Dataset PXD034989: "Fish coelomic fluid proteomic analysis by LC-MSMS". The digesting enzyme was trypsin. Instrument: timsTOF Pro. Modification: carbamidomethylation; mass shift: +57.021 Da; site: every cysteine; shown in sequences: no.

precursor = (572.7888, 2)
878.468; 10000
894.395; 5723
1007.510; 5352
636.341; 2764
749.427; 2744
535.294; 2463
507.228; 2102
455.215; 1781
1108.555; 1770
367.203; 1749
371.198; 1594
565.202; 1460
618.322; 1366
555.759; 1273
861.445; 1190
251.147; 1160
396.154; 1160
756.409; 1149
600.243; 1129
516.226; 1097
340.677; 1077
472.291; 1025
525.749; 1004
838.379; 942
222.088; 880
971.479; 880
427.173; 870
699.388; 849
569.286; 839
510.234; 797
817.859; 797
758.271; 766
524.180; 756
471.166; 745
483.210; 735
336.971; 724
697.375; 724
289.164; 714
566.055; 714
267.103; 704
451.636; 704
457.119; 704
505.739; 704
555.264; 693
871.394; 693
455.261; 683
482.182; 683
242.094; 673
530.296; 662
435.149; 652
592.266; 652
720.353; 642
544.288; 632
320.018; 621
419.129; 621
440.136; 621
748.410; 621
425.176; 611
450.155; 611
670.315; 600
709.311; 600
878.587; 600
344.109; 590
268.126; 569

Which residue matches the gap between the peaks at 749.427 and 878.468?
The gap amounts to 129.041; the matching residue is glutamate (E) at residue mass 129.043.

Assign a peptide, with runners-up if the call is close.
1. HEEITFNVR, 0.99

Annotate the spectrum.
y_4 at 535.294 | y_5 at 636.341 | y_6 at 749.427 | y_7 at 878.468 | y_8 at 1007.510 | b_2 at 267.103 | b_3 at 396.154 | b_7 at 871.394 | y_3-NH3 at 371.198 | y_5-H2O at 618.322 | y_7-NH3 at 861.445 | b_5-H2O at 592.266

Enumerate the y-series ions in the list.
y4, y5, y6, y7 and y8.